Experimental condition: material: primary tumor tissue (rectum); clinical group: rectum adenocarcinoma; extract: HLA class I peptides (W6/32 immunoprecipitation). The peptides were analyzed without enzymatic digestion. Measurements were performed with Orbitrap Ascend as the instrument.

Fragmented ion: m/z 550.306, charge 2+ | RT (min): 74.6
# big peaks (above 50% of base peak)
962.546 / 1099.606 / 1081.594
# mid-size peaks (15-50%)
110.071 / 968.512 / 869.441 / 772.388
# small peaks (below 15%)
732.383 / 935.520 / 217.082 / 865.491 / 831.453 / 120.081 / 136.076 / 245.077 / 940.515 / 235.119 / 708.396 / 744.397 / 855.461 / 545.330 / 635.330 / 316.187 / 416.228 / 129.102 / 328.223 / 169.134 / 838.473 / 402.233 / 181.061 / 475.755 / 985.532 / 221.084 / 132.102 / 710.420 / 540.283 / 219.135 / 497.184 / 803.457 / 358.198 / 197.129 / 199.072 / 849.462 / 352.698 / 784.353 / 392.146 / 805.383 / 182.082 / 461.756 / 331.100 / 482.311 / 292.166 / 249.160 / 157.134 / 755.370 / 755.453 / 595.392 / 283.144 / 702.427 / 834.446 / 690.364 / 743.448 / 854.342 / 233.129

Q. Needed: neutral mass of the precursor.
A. The m/z less the proton mass (1.00728), all multiplied by 2, is 1098.597 Da.

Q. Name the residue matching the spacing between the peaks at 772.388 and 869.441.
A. The spacing comes out at 97.053. That corresponds to proline (P), residue mass 97.053.

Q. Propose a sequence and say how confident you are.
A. HPYRAFPVL
Assignment confidence: 99%

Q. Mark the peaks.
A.
| m/z | ion |
|---|---|
| 132.102 | y1 |
| 328.223 | y3 |
| 702.427 | y6 |
| 865.491 | y7 |
| 962.546 | y8 |
| 235.119 | b2 |
| 772.388 | b6 |
| 869.441 | b7 |
| 968.512 | b8 |
| 755.370 | b6-NH3 |
| 475.755 | b8-H2O++ |
| 744.397 | a6 |
| 940.515 | a8 |
| 1099.606 | p |
| 169.134 | internal PV-CO |
| 197.129 | internal PV |
| 635.330 | internal PYRAF |
| 732.383 | internal PYRAFP |
| 110.071 | imm. H |
| 120.081 | imm. F |
| 136.076 | imm. Y |
Looks chimeric with: DEFYKTPSL, 2+, precursor 550.27. Ions: y2 219.135, b2 245.077, y3 316.187, b3 392.146, y5 545.330, y6 708.396, b6 784.353, y7 855.461